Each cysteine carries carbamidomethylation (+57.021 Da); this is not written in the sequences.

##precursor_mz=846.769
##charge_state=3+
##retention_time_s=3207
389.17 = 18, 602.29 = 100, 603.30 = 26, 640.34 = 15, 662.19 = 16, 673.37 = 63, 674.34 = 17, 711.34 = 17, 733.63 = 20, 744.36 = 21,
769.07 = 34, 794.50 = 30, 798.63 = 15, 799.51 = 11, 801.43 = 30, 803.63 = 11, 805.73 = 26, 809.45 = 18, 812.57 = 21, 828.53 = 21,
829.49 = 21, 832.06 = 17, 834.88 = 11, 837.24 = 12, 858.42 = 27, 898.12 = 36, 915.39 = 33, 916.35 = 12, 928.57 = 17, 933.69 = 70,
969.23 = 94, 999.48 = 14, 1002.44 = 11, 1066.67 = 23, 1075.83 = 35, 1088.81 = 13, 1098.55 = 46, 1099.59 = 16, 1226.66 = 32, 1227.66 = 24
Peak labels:
389.17	b4
602.29	y6
603.30	y6 isotope
662.19	b16++
673.37	y7
674.34	y7 isotope
733.63	b18++
744.36	y8 or b9
769.07	b19++
801.43	y9
803.63	b20-H2O++
805.73	y20++
812.57	b20++
832.06	b21-H2O++
858.42	y10
898.12	y22++ or b23++
915.39	y11
916.35	y11 isotope
928.57	b11
933.69	b24++
969.23	b25++
999.48	b12
1002.44	y12
1066.67	y27-H2O++
1075.83	y27++
1088.81	b28++
1098.55	b13
1099.59	b13 isotope
1226.66	b15
1227.66	b15 isotope
Best candidate: FAAVPSGGGAIAVGAPAAASGGGAAPAAESK
ID confidence: fairly confident
Alternatives: none
Molecular formula: C110H176N32O37 | Monoisotopic mass: 2537.2874 Da | Bond coverage: 14 of 30 | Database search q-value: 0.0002 | Precursor neutral mass: 2537.285 Da | Order not shown by the fragments: F1-V4, P5-I11, G14-A15, G23-A24, P26-A28, E29-K31

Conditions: Cleavage enzyme: trypsin. Precursors were fragmented using CID. The fragment scans are low resolution (about ±0.5 m/z).